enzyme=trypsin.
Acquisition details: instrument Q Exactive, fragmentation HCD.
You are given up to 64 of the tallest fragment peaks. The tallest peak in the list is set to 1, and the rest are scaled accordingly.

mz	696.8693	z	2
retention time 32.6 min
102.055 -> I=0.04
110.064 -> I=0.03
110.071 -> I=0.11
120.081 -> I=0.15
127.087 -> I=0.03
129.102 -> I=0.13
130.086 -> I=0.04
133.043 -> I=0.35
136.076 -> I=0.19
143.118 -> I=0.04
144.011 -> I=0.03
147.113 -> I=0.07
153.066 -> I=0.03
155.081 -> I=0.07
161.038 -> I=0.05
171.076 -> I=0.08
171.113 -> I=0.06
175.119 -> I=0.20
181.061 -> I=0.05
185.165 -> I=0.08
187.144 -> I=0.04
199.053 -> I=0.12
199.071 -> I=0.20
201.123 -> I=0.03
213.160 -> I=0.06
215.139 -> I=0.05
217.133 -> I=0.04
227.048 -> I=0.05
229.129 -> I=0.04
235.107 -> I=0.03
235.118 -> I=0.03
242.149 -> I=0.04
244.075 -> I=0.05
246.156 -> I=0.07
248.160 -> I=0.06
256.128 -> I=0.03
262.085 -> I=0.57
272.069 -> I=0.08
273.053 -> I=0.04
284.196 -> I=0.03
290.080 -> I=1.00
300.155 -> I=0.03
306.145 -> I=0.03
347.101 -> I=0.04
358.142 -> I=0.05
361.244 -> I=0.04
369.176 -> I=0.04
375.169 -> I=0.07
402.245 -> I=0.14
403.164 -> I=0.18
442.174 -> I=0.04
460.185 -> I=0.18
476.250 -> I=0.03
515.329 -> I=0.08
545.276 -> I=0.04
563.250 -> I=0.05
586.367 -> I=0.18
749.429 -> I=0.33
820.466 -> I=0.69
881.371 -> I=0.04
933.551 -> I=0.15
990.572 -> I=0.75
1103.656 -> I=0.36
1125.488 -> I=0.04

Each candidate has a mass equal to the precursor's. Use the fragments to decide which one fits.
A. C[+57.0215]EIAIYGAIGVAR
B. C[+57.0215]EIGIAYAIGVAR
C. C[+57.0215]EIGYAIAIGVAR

B, peptide C[+57.0215]EIGIAYAIGVAR.

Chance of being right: 99%
Fragment matches:
102.055 → imm E
133.043 → a1
136.076 → imm Y
143.118 → internal-IG-CO
171.113 → internal-IG
175.119 → y1
229.129 → y2-NH3
235.107 → internal-AY
242.149 → internal-GIA
246.156 → y2
262.085 → a2
272.069 → b2-H2O
284.196 → internal-IGI
290.080 → b2
300.155 → internal-EIG
306.145 → internal-AYA
375.169 → a3
402.245 → y4
403.164 → b3
442.174 → b4-H2O
460.185 → b4
515.329 → y5
586.367 → y6
749.429 → y7
820.466 → y8
933.551 → y9
990.572 → y10
1103.656 → y11